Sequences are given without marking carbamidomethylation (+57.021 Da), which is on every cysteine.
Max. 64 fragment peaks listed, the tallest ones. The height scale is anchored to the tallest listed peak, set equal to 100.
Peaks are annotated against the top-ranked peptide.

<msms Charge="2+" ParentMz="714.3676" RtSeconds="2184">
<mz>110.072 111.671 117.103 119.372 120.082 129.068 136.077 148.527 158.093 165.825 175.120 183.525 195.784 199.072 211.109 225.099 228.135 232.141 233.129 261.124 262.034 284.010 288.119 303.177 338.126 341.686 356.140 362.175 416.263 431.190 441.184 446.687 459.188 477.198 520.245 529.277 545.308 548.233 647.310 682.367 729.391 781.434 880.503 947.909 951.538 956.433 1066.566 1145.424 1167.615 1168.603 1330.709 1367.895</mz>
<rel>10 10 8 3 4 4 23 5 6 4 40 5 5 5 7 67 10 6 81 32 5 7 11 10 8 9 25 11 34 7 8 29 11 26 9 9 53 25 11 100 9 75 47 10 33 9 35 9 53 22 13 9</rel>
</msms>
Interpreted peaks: 682.367 y5 | 233.129 a2 | 781.434 y6 | 545.308 y4 | 1167.615 y10 | 880.503 y7 | 175.120 y1 | 1066.566 y9 | 416.263 y3 | 951.538 y8 | 261.124 b2 | 477.198 b4 | 548.233 b5 | 136.077 immonium Y | 647.310 b6 | 459.188 b4-H2O | 362.175 b3 | 288.119 TDA internal | 303.177 y2 | 110.072 immonium H | 520.245 a5 | 158.093 y1-NH3
Rank 1: PYTDAVVHEIQR
Reliability: very high, 99%
Precursor error: +0.1 ppm | Matched intensity: 69% | Order not fixed by the main ion series: P1-Y2

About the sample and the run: organism=Homo sapiens. Fragmentation method: HCD.